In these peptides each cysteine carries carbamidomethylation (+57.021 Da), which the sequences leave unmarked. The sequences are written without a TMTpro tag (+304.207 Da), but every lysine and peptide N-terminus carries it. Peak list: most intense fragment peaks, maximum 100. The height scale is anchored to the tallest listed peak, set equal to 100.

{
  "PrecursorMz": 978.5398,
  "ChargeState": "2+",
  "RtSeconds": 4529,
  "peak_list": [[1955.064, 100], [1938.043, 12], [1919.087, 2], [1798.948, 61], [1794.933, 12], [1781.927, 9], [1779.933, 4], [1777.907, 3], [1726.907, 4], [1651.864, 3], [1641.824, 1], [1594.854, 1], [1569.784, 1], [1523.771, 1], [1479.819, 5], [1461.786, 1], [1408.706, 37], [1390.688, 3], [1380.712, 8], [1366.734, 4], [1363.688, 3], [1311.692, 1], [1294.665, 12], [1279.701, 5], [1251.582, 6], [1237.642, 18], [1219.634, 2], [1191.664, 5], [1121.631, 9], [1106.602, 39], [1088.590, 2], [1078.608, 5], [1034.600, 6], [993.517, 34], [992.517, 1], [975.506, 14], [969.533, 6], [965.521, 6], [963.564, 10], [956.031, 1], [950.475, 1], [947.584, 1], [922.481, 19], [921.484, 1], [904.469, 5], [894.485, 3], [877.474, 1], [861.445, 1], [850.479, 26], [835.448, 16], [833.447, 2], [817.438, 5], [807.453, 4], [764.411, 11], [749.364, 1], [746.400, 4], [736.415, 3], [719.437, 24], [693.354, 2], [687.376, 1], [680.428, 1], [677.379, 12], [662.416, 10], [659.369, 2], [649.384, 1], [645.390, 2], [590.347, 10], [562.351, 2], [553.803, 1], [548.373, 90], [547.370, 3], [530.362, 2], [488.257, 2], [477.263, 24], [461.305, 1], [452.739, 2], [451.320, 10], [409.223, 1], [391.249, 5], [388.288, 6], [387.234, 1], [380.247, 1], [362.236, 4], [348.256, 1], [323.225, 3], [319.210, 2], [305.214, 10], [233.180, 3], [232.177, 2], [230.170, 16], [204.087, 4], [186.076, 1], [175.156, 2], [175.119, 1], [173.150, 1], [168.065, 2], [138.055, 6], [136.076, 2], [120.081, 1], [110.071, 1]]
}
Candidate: GDLSSASAIMGNPK (prob. 99%)
Molecular formula: C71[13C]14H144N18[15N]4O27S
Precursor mass error: +0.4 ppm
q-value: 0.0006
Measured neutral mass: 1955.065 Da
Fragment assignments:
548.373: y2
1106.602: b9
1408.706: b12
993.517: b8
850.479: y5
477.263: b2
719.437: y4
922.481: b7
1237.642: b10
835.448: b6
975.506: b8-18
677.379: b4
1294.665: b11
764.411: b5
963.564: y6
662.416: y3
590.347: b3
451.320: y1
305.214: cleaved tag
1121.631: y8
1380.712: a12
969.533: p-18^2
1034.600: y7
965.521: a8
904.469: b7-18
817.438: b6-18
1078.608: a9
1279.701: y10
1479.819: y12
1366.734: y11
807.453: a6
746.400: b5-18
362.236: b1
894.485: a7
736.415: a5
1390.688: b12-18
562.351: a3
645.390: y3-17
833.447: y5-17
659.369: b4-18
1219.634: b10-18
530.362: y2-18
1088.590: b9-18
649.384: a4
1594.854: y13

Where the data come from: Organism: Rattus norvegicus. The sample: material: hippocampus; time: young adult (8 weeks old at start); tmt mix: ethanol gavage and water gavage rats; fraction: 7. Protease for the digest: trypsin. Spectra were acquired on Q Exactive HF.